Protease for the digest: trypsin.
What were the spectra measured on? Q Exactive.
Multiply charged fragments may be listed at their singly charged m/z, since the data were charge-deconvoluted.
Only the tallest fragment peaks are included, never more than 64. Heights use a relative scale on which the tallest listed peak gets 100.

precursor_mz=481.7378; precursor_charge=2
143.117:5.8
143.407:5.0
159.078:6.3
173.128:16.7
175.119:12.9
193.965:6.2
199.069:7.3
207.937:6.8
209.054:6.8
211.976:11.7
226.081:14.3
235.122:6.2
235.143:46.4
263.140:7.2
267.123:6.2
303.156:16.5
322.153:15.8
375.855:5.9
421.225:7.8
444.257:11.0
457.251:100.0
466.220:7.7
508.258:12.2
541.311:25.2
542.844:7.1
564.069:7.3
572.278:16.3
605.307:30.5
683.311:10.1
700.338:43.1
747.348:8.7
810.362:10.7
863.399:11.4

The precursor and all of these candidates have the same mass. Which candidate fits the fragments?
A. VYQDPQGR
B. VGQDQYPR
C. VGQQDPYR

VYQDPQGR, candidate A. Matching b and y ions: 6 for A, 2 for B and 2 for C.

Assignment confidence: 0.99
Fragment annotation: 175.119 y1+; 457.251 y4+; 572.278 y5+; 700.338 y6+; 863.399 y7+; 263.140 b2+; 683.311 y6-NH3+; 235.143 a2+